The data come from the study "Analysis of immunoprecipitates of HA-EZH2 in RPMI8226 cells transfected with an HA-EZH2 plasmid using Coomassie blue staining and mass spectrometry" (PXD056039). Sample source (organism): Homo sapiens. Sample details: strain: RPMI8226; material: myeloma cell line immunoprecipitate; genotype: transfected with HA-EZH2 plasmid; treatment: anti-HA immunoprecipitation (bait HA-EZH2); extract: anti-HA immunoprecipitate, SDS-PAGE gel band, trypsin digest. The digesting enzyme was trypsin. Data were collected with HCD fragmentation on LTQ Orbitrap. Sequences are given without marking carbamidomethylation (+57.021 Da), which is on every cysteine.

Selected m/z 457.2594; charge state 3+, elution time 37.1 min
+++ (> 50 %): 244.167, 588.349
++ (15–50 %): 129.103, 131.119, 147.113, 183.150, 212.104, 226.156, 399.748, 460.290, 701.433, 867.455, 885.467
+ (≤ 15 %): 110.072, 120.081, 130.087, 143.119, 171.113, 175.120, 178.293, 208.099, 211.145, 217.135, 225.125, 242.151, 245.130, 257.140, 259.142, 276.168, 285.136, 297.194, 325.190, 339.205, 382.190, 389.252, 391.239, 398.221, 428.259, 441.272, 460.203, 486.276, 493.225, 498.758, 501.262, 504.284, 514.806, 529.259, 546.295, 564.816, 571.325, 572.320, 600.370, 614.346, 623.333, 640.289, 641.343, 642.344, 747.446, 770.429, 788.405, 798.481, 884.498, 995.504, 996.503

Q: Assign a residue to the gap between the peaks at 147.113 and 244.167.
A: A gap of 97.054 fits proline (P), residue mass 97.053.

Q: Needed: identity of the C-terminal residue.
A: K (lysine).

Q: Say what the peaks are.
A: y(1) = 147.113, y(2) = 244.167, y(5) = 600.370, y(6) = 747.446, y(7) = 884.498, y(9)++ = 564.816, b(2) = 242.151, b(3) = 339.205, b(4) = 486.276, b(5) = 623.333, y(1)-H2O = 129.103, y(1)-NH3 = 130.087, y(2)-H2O = 226.156, b(2)-NH3 = 225.125, internal-PFH = 382.190, internal-HFI = 398.221, internal-FIKD = 504.284, internal-PFHF = 529.259, internal-PFHFI = 642.344, imm H = 110.072, imm F = 120.081

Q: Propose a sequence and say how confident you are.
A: IQPFHFIKDPK
Posterior probability: 99%
Likely interfering peptide: GGPLQALTR/2 at m/z 456.77, with y(1) = 175.120, b(3) = 212.104, y(2) = 276.168, b(4) = 325.190, y(3) = 389.252, y(4) = 460.290, y(5) = 588.349, y(6) = 701.433